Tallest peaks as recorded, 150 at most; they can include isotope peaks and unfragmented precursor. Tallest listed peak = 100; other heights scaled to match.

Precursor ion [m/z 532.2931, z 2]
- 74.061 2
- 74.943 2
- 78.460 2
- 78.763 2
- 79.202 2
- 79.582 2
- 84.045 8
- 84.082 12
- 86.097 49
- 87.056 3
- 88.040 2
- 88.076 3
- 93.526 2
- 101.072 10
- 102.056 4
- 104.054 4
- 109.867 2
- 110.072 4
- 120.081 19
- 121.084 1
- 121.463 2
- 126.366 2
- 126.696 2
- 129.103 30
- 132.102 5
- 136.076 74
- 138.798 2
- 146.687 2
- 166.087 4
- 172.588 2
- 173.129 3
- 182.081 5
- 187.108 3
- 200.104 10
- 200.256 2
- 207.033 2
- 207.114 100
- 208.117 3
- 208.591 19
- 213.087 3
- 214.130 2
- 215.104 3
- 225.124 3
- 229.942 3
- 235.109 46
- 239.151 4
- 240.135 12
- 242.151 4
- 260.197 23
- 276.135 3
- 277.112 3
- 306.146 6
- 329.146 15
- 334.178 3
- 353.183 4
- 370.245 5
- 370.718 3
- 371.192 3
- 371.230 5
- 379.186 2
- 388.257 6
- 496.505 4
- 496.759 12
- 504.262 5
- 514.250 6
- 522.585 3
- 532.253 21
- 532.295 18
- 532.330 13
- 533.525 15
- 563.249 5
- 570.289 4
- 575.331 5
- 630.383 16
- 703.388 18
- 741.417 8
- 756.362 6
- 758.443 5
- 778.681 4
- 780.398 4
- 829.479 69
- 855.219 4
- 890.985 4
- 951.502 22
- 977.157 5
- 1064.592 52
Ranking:
- AYAQEIQKL (firm)
PTMs: none | Molecular formula: C48H78N12O15 | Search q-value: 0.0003 | Protein: Nuclear factor interleukin-3-regulated protein (NFIL3, Q16649) | Location: 133-141 | Organism: Homo sapiens | Residues the ladder does not order: A1-Y2
Peak annotations: 84.05 imm. E-H2O | 84.08 imm. K-NH3 | 86.10 imm. L/I | 101.07 imm. Q | 102.06 imm. E | 132.10 y1 | 136.08 imm. Y | 200.10 int(AQ) | 207.11 a2 | 208.12 a2 isotope | 235.11 b2 | 242.15 int(IQ) | 260.20 y2 | 306.15 b3 | 329.15 int(AQE) | 353.18 int(QEI-H2O) | 370.25 y3-H2O | 370.72 y6-H2O 2+ | 371.19 int(QEI) | 371.23 y3-NH3 | 388.26 y3 | 532.30 parent 2+ | 563.25 b5 | 630.38 y5 | 741.42 y6-NH3 | 758.44 y6 | 829.48 y7

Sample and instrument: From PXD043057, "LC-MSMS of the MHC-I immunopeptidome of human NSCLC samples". Sampled organism(s): Homo sapiens. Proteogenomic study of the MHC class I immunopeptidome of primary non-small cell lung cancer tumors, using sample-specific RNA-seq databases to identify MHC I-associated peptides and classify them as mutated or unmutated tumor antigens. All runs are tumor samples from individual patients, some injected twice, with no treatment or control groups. No enzymatic digestion preceded the measurement of these peptides. Data were collected on orbitrap.